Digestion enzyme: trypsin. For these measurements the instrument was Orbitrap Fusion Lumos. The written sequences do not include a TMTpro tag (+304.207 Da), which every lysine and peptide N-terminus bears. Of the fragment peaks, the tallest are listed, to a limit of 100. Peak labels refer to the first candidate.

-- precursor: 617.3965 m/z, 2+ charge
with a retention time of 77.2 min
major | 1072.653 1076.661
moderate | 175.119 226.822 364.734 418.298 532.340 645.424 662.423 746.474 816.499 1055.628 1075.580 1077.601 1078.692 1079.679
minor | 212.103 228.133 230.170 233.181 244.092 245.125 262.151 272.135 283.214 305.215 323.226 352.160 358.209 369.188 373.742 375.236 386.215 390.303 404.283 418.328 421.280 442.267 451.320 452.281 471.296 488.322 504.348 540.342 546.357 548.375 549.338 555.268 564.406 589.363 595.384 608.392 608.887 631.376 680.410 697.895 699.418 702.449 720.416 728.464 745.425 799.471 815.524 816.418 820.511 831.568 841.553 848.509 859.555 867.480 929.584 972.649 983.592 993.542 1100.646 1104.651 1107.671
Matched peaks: 175.119: y1, 262.151: y2, 375.236: y3, 488.322: y4, 589.363: y5, 702.449: y6, 816.499: y7, 418.298: b1, 532.340: b2, 645.424: b3, 746.474: b4, 859.555: b5, 972.649: b6, 245.125: y2-NH3, 358.209: y3-NH3, 471.296: y4-NH3, 799.471: y7-NH3, 728.464: b4-H2O, 841.553: b5-H2O, 390.303: a1, 504.348: a2, 608.392: precursor-H2O^2+, 608.887: precursor-NH3^2+, 442.267: internal-NITL, 305.215: whole tag
Rank 1: LNITLLSR [99%]
Mods: only the fixed ones
Matched intensity: 29%
Backbone bonds with an ion: 7 of 7
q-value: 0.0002
Observed mass: 1232.778 Da